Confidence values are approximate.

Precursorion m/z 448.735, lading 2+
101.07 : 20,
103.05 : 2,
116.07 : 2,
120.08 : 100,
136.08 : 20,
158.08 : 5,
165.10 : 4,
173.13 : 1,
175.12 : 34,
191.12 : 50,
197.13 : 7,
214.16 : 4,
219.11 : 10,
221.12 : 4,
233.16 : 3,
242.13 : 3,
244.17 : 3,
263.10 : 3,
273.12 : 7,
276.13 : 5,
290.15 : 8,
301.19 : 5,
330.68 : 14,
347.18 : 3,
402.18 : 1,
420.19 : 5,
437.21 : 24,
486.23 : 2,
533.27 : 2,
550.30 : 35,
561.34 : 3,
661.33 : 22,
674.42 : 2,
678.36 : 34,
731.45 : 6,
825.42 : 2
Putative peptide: AFQLFDR (0.99)
Calculated monoisotopic mass: 895.4552 Da | Bond coverage: 6 of 6 | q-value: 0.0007 | Protein: Myosin light polypeptide 6 (MYL6, P02607) | Taxon: Gallus gallus | Neutral mass: 895.455 Da | Termini: one end was not made by the enzyme | Residues whose order the peaks leave open: none
Labelled peaks:
101.07 : 20 <imm Q>,
103.05 : 2 <?>,
116.07 : 2 <?>,
120.08 : 100 <imm F>,
136.08 : 20 <?>,
158.08 : 5 <?>,
165.10 : 4 <?>,
173.13 : 1 <?>,
175.12 : 34 <y1>,
191.12 : 50 <a2>,
197.13 : 7 <?>,
214.16 : 4 <?>,
219.11 : 10 <b2>,
221.12 : 4 <?>,
233.16 : 3 <?>,
242.13 : 3 <?>,
244.17 : 3 <?>,
263.10 : 3 <int. FD>,
273.12 : 7 <y2-NH3>,
276.13 : 5 <int. FQ>,
290.15 : 8 <y2>,
301.19 : 5 <?>,
330.68 : 14 <y5-H2O(2+)>,
347.18 : 3 <b3>,
402.18 : 1 <?>,
420.19 : 5 <y3-NH3>,
437.21 : 24 <y3>,
486.23 : 2 <?>,
533.27 : 2 <y4-NH3>,
550.30 : 35 <y4>,
561.34 : 3 <?>,
661.33 : 22 <y5-NH3>,
674.42 : 2 <?>,
678.36 : 34 <y5>,
731.45 : 6 <?>,
825.42 : 2 <y6>

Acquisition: The sample comes from Gallus gallus. Sample details: strain: specific-pathogen-free White Leghorn; material: spleen; time: 4 days post-infection. Protease: trypsin. Spectra were acquired on Q Exactive.